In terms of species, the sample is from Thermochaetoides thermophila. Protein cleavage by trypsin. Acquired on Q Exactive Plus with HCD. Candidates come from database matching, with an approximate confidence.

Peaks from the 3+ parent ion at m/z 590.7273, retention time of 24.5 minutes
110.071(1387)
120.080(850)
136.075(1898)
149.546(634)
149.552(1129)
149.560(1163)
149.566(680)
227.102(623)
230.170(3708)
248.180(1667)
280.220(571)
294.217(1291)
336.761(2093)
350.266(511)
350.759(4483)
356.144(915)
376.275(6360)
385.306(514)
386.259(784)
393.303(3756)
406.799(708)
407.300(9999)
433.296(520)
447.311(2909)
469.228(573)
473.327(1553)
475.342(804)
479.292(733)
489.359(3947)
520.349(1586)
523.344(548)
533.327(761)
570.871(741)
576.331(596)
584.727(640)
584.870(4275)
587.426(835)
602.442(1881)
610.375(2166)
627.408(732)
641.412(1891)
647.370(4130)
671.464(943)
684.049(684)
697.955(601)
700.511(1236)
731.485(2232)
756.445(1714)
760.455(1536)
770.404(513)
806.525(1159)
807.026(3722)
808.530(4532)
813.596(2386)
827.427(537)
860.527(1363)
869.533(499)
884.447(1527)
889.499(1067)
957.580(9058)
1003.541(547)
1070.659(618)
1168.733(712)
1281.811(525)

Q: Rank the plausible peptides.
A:
1. [+229.1629]-K[+229.1629]LLPEEIIK[+229.1629] - 0.99

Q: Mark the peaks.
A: y1 at 376.28, y2 at 489.36, y3 at 602.44, y4 at 731.49, y5 at 860.53, y6 at 957.58, y6^2 at 479.29, y7 at 1070.66, b1 at 587.43, b1^2 at 294.22, b2 at 700.51, b2^2 at 350.76, b3 at 813.60, b3^2 at 407.30, b5^2 at 520.35, b6 at 1168.73, b6^2 at 584.87, b7 at 1281.81, b7^2 at 641.41, b8^2 at 697.96, b4-NH3^2 at 447.31, precursor-H2O^3 at 584.73, internal PE at 227.10, internal PEE at 356.14, internal LPEE at 469.23, whole tag at 230.17

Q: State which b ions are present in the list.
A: b1, b2, b3, b5, b6, b7 and b8.

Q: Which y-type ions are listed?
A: y1, y2, y3, y4, y5, y6 and y7.

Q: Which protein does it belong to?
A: tRNA-specific adenosine-34 deaminase subunit tad3-like protein (CTHT_0008340, G0S010, Chaetomium thermophilum), residues 69 to 77.